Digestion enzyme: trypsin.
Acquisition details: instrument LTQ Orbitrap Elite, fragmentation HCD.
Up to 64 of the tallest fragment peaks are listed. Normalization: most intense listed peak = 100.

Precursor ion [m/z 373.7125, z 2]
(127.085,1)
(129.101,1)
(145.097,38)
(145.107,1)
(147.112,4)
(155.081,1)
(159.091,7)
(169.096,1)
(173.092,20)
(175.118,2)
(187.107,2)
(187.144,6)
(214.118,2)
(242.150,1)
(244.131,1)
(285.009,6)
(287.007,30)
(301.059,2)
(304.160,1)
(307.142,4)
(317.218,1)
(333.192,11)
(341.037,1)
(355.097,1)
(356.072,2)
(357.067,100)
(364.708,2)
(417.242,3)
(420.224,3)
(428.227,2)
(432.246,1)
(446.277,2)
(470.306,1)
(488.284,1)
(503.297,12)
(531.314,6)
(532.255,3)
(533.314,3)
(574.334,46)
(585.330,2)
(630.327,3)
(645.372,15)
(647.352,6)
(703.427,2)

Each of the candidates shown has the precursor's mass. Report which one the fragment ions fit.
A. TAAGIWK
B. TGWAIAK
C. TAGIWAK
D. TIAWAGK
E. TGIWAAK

Which one? A, TAAGIWK.

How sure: 0.99
What each peak is:
- 574.334: y(5)
- 145.097: a(2)
- 173.092: b(2)
- 645.372: y(6)
- 503.297: y(4)
- 333.192: y(2)
- 159.091: imm W
- 147.112: y(1)
- 428.227: int AGIW
- 364.708: precursor-H2O++
- 446.277: y(3)
- 129.101: y(1)-H2O
- 244.131: b(3)
- 242.150: int AGI
- 155.081: b(2)-H2O